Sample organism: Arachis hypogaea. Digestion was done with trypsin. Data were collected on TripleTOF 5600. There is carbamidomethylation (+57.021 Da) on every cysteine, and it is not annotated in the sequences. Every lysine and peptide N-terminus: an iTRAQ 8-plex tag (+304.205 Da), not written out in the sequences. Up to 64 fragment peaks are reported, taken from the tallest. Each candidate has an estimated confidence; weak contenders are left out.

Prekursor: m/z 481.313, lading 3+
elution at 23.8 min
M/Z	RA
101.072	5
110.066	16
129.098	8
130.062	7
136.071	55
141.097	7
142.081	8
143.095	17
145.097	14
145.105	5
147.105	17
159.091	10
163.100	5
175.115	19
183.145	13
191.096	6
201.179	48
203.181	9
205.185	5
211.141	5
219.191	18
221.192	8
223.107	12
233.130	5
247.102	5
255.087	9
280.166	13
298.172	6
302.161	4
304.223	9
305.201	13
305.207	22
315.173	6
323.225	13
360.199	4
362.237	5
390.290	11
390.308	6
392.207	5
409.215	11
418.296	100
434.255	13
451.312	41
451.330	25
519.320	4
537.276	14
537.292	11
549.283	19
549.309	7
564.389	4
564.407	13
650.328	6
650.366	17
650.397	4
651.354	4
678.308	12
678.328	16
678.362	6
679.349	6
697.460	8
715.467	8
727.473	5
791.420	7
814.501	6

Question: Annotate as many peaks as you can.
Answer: [(451.312, "y1"), (564.407, "y2"), (727.473, "y3"), (814.501, "y4"), (418.296, "b1"), (715.467, "b4"), (697.460, "b4-H2O"), (390.308, "a1")]

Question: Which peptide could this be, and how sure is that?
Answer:
1. IPISYIK [99%]

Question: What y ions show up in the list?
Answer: y1, y2, y3 and y4.

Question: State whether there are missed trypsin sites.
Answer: No, none.

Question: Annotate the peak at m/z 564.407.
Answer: m/z 564.407 is assigned as y2, that is, the last 2 residues (IK), charge 1+.